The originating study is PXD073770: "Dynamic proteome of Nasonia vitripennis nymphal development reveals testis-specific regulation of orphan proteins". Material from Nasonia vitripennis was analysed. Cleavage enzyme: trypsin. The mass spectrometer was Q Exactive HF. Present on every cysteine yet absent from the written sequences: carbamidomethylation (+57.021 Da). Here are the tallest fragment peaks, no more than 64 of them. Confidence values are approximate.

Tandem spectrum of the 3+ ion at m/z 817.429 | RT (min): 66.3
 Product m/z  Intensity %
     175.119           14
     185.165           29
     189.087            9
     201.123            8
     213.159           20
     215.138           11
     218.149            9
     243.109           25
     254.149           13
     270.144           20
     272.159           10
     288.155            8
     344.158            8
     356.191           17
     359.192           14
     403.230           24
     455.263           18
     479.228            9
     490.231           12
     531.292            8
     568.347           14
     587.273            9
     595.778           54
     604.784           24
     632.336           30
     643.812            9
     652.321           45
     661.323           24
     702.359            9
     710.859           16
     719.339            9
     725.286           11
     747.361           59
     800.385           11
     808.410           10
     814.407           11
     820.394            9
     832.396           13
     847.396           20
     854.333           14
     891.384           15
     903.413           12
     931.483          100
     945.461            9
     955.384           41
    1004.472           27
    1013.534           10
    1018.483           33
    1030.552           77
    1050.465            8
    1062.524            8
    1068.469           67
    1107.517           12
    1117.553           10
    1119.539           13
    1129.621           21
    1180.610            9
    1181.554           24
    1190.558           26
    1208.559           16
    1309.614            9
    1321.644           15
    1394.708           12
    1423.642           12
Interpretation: STVAMKNDPYTLVVIADTQGQAK (confidence 99%)
Mods: none | Theoretical neutral mass: 2449.2523 Da | Matched intensity: 56% | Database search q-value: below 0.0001 | Protein: Glucosidase II subunit alpha (A0A7M6URH4) | Protein positions: 802-824 | Protein's organism: Nasonia vitripennis | Residues the ladder does not order: S1-T2, K6-D8, P9-Y10, I15-A16, G20-Q21, A22-K23
Fragment ions:
* 189.087 = b_2
* 201.123 = y_2-NH3
* 215.138 = internal-TL
* 218.149 = y_2
* 254.149 = internal-TVA-H2O
* 270.144 = b_3-H2O
* 272.159 = internal-TVA
* 288.155 = b_3
* 359.192 = b_4
* 403.230 = y_4
* 490.231 = b_5
* 531.292 = y_5
* 595.778 = b_11-H2O(2+)
* 604.784 = b_11(2+)
* 632.336 = y_6
* 652.321 = b_12-H2O(2+)
* 661.323 = b_12(2+)
* 710.859 = b_13(2+)
* 747.361 = y_7
* 800.385 = y_8-H2O
* 847.396 = b_8
* 931.483 = y_9
* 1013.534 = y_10-NH3
* 1030.552 = y_10
* 1107.517 = b_10
* 1129.621 = y_11
* 1190.558 = b_11-H2O
* 1208.559 = b_11
* 1321.644 = b_12
Probably mixed in: VINQILTEMDGM[+15.9949]GAK, 2+, precursor 818.40. Ions: b_2 213.159, b_4 455.263, y_5 479.228, b_5 568.347, y_8 854.333, y_9 955.384, y_10 1068.469, y_11 1181.554, y_12 1309.614